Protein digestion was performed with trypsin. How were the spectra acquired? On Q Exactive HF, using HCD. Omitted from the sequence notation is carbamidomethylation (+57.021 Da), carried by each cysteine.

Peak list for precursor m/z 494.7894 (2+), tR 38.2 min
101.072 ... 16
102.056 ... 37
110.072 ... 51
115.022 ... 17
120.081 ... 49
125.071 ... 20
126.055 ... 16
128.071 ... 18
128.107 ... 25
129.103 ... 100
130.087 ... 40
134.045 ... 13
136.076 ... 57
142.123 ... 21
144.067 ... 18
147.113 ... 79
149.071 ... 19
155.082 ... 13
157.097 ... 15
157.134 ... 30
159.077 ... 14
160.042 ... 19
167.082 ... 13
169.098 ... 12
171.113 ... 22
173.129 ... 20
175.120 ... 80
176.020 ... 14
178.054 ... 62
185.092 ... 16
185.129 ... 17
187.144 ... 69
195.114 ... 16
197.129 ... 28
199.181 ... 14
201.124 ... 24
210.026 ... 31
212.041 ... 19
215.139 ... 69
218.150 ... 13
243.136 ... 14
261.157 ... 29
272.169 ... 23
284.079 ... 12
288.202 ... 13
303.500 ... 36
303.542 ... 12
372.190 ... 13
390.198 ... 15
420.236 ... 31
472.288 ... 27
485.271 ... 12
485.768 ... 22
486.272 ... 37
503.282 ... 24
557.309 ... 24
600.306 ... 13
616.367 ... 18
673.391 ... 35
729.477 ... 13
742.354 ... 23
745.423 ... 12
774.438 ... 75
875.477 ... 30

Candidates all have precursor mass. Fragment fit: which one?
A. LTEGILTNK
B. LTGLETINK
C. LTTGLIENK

Pick C, LTTGLIENK. b and y ions matched: 5 for A, 5 for B and 9 for C.

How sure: 99%
Ion assignments:
102.056	imm(E)
129.103	y1-H2O+
130.087	y1-NH3+
147.113	y1+
187.144	a2+
197.129	b2-H2O+
215.139	b2+
261.157	y2+
372.190	y3-H2O+
390.198	y3+
485.271	y4-H2O+
486.272	precursor-NH3++
503.282	y4+
616.367	y5+
673.391	y6+
774.438	y7+
875.477	y8+